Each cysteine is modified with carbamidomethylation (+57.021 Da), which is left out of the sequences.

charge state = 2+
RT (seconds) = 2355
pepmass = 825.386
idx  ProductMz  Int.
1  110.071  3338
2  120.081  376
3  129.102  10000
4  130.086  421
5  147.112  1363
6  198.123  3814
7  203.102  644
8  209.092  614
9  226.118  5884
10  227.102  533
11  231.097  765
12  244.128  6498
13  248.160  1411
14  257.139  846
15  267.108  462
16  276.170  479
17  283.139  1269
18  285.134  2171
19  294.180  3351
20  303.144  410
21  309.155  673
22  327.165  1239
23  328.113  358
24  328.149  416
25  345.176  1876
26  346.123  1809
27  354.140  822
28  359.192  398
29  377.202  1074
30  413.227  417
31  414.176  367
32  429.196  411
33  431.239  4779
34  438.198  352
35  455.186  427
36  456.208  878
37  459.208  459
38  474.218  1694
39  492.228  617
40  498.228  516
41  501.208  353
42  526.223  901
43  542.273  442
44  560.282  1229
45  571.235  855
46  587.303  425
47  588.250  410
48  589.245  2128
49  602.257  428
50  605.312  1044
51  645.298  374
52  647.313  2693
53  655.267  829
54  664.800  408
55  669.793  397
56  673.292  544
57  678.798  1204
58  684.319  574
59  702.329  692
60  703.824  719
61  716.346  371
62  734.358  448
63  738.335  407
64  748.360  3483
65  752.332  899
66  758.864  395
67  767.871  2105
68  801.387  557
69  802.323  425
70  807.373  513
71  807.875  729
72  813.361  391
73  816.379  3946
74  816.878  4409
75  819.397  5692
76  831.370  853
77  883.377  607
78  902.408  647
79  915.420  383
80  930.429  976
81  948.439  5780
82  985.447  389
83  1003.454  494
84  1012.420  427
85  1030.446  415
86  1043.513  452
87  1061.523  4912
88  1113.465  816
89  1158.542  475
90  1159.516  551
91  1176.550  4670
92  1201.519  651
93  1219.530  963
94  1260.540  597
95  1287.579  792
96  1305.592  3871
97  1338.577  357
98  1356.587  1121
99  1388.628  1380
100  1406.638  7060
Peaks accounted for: 147.11 [y1+]; 294.18 [y2+]; 431.24 [y3+]; 560.28 [y4+]; 647.31 [y5+]; 748.36 [y6+]; 819.40 [y7+]; 948.44 [y8+]; 1061.52 [y9+]; 1176.55 [y10+]; 1305.59 [y11+]; 1406.64 [y12+]; 703.82 [y12++]; 767.87 [y13++]; 244.13 [b2+]; 345.18 [b3+]; 474.22 [b4+]; 589.25 [b5+]; 702.33 [b6+]; 831.37 [b7+]; 902.41 [b8+]; 1003.45 [b9+]; 1219.53 [b11+]; 1356.59 [b12+]; 678.80 [b12++]; 752.33 [b13++]; 129.10 [y1-H2O+]; 130.09 [y1-NH3+]; 276.17 [y2-H2O+]; 413.23 [y3-H2O+]; 542.27 [y4-H2O+]; 801.39 [y7-H2O+]; 930.43 [y8-H2O+]; 1043.51 [y9-H2O+]; 1158.54 [y10-H2O+]; 1159.52 [y10-NH3+]; 1287.58 [y11-H2O+]; 1388.63 [y12-H2O+]; 758.86 [y13-H2O++]; 226.12 [b2-H2O+]; 227.10 [b2-NH3+]; 327.17 [b3-H2O+]; 328.15 [b3-NH3+]; 456.21 [b4-H2O+]; 571.24 [b5-H2O+]; 684.32 [b6-H2O+]; 813.36 [b7-H2O+]; 985.45 [b9-H2O+]; 1201.52 [b11-H2O+]; 1338.58 [b12-H2O+]; 669.79 [b12-H2O++]; 816.38 [precursor-H2O++]; 816.88 [precursor-NH3++]; 203.10 [internal TE-CO]; 231.10 [internal TE]; 257.14 [internal HF-CO]; 267.11 [internal EH]; 285.13 [internal HF]; 328.11 [internal TED-H2O]; 346.12 [internal TED]; 354.14 [internal SEH]; 359.19 [internal KTE]; 414.18 [internal EHF]; 429.20 [internal DLEA]; 455.19 [internal TSEH]; 459.21 [internal TEDL]; 501.21 [internal SEHF]; 110.07 [imm. H]; 120.08 [imm. F]
Candidates, best first:
#1 N(deam)KTEDLEATSEHFK (confident)
Mods: deamidation on N1; Formula: C70H108N18O28; Theoretical neutral mass: 1648.7580 Da; Backbone bonds with an ion: 13 of 13; Protein: Vesicle-associated membrane protein 8 (VAMP8, Q9BV40); Location: 46-59; Protein's organism: Homo sapiens; Residues whose order the peaks leave open: none

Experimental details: The sample was obtained from Homo sapiens. Digest: trypsin. How were the spectra acquired? On LTQ Orbitrap, using HCD.